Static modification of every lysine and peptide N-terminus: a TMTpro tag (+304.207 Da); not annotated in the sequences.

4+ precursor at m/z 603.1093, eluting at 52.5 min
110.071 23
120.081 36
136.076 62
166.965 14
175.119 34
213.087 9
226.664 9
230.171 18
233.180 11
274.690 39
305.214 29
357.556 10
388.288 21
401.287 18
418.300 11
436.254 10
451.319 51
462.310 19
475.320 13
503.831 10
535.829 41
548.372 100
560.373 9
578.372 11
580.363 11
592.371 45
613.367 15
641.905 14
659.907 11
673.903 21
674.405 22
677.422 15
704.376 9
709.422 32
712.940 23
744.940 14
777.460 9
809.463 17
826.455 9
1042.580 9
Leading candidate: KSVM(ox)LYAAEMIPK
Probability correct: 99%
Not ruled out: none in contention
PTMs: oxidation on M4; Elemental formula: C91[13C]21H188N18[15N]6O28S2; Calculated mass: 2408.3993 Da; Mass error: +3.6 ppm; Share of listed intensity explained: 56%; Backbone bonds with an ion: 9 of 12; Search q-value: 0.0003; From protein: Signal recognition particle 19 kDa protein (SRP19, P09132); Location: 102-114; Precursor neutral mass: 2408.408 Da; Residues whose order the peaks leave open: K1-V3, M10-I11
Assignments: y1 at 451.319; y2 at 548.372; y2^2+ at 274.690; b3^2+ at 462.310; b4^2+ at 535.829; b5^2+ at 592.371; b6^2+ at 673.903; b7^2+ at 709.422; b8^2+ at 744.940; b9^2+ at 809.463; imm(Y) at 136.076; cleaved tag at 305.214; b6^2+ isotope at 674.405

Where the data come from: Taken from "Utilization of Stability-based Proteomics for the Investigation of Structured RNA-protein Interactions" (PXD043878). The sample analysed here came from Homo sapiens. Sample details: strain: LNCaP; material: nuclear lysate. The enzyme used for digestion was trypsin. Run on Orbitrap Exploris 480, fragmented with HCD.